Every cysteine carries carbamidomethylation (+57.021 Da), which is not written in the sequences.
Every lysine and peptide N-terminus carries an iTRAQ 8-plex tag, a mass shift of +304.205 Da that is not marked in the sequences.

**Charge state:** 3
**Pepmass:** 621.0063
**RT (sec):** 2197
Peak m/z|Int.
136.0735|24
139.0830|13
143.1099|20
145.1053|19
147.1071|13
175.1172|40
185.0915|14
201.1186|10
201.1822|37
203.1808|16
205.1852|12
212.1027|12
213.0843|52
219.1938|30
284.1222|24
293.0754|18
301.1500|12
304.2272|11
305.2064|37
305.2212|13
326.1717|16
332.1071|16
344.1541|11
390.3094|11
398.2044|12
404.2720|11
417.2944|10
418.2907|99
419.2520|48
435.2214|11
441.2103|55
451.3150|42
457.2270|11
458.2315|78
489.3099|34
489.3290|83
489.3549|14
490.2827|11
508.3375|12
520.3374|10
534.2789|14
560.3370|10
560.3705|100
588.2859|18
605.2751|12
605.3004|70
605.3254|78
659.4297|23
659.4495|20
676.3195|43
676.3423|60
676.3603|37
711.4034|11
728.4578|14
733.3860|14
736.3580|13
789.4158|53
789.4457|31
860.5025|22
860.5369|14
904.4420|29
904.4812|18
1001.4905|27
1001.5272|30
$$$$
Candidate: IAAVSNPDIAFPGER
Posterior probability: 99%
Modifications: only the fixed ones
Chemical formula: C76[13C]7H133N22[15N]O25
Intensity explained: 49%
Source protein: Protein unc-45 homolog B (UNC45B, A0ABI7YG88)
Location: 701-715
Neutral mass: 1859.997 Da
Residues whose order the peaks leave open: S5-N6, P12-E14
Identified fragments:
| m/z | ion |
|---|---|
| 175.1172 | y1 |
| 185.0915 | internal PD-CO |
| 212.1027 | internal NP |
| 213.0843 | internal PD |
| 284.1222 | internal PGE |
| 301.1500 | internal VSN |
| 344.1541 | y3-NH3 |
| 418.2907 | b1 |
| 441.2103 | y4-NH3 |
| 458.2315 | y4 |
| 489.3290 | b2 |
| 560.3705 | b3 |
| 605.3004 | y5 |
| 659.4297 | b4 |
| 676.3423 | y6 |
| 728.4578 | b5-H2O |
| 789.4158 | y7 |
| 860.5025 | b6 |
| 904.4420 | y8 |
| 1001.4905 | y9 |

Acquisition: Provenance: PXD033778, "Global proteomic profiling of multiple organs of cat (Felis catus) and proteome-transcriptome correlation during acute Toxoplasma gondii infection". The sample was taken from Felis catus. Cats were orally infected with Toxoplasma gondii PRU cysts or given PBS, and six organs were harvested on day 7 post-infection. iTRAQ 8-plex proteomics compared infected and control cats in each organ. The sample: time: 7 days post-infection. Proteolysis: trypsin. Measured on TripleTOF 5600.